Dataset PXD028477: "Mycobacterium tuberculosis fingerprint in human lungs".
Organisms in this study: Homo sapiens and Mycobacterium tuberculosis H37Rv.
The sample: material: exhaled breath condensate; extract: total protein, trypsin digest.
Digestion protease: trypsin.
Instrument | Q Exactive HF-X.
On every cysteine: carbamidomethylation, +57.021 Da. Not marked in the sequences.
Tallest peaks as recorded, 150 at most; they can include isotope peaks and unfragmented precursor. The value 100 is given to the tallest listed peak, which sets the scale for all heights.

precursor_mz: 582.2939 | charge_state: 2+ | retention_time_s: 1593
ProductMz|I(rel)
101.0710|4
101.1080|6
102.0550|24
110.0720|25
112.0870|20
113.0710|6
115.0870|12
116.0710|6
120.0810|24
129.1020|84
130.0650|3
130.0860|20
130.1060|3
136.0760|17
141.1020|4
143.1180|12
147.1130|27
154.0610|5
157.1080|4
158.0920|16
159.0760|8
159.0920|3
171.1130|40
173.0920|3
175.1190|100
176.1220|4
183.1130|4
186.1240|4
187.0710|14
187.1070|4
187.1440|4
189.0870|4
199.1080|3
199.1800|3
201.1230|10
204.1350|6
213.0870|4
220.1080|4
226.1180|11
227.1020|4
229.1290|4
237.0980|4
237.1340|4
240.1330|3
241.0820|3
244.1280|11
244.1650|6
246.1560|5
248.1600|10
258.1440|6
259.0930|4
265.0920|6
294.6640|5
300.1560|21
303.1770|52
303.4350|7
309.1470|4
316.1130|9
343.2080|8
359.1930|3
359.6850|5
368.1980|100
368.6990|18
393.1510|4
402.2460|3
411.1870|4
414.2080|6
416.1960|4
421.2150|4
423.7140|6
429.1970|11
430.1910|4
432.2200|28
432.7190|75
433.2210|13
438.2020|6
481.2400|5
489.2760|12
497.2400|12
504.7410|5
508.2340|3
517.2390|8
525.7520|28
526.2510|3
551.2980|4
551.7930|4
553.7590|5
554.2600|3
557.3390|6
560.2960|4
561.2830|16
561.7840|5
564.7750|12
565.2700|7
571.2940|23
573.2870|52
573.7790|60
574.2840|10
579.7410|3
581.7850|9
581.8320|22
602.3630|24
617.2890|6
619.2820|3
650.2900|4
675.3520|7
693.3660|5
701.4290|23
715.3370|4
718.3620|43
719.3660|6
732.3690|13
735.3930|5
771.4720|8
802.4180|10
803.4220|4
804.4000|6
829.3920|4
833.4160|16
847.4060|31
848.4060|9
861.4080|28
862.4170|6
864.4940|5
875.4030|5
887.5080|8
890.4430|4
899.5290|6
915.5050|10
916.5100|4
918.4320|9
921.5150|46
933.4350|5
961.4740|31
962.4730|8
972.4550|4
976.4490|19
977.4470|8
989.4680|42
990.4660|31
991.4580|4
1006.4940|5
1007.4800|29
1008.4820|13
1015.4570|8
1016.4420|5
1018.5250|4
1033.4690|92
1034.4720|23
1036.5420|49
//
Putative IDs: {"LGEEFREGAR": 0.99}
Modified residues: none
Molecular formula: C49H78N16O17
Theoretical neutral mass: 1162.5731 Da
Mass error: +0.1 ppm
Matched intensity: 60%
Bonds covered: 9 of 9
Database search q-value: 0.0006
From protein: Apolipoprotein A-I (APOA1, P15497)
Position in protein: 145-154
Neutral mass: 1162.573 Da
Stretches of unproven order: none
Peak labels:
y1+	175.1190
y6++	368.1980
y9-NH3+	1033.4690
y7++	432.7190
parent-NH3++	573.7790
parent-H2O++	573.2870
y3+	303.1770
y6-NH3+	718.3620
b9+	989.4680
b2+	171.1130
b9+ isotope	990.4660
y7-NH3+	847.4060
a9+	961.4740
y9++	525.7520
b7+	861.4080
y4+	432.2200
F immonium	120.0810
E immonium	102.0550
y5-NH3+	571.2940
y9-NH3+ isotope	1034.4720
b3+	300.1560
R-NH3 immonium	112.0870
y8-NH3+	976.4490
y6++ isotope	368.6990
y1-NH3+	158.0920
a7+	833.4160
internal GE	187.0710
b6+	732.3690
internal EFR	433.2210
y8++	497.2400
a2+	143.1180
b4+	429.1970
parent-NH3++ isotope	574.2840
y7-NH3+ isotope	848.4060
internal GEE	316.1130
b8+	918.4320
a9+ isotope	962.4730
y8-NH3+ isotope	977.4470
y9-NH3++	517.2390
internal GE-CO	159.0760
y4-H2O+	414.2080
y7-H2O++	423.7140
y6-NH3+ isotope	719.3660
b7+ isotope	862.4170
y6-NH3++	359.6850
y5++	294.6640
y6+	735.3930
y2+	246.1560
y2-NH3+	229.1290
y1+ isotope	176.1220
y1-H2O+	157.1080
b4-H2O+	411.1870
internal EE	259.0930
b6-NH3+	715.3370
internal EE-H2O	241.0820
y9++ isotope	526.2510
y6-H2O++	359.1930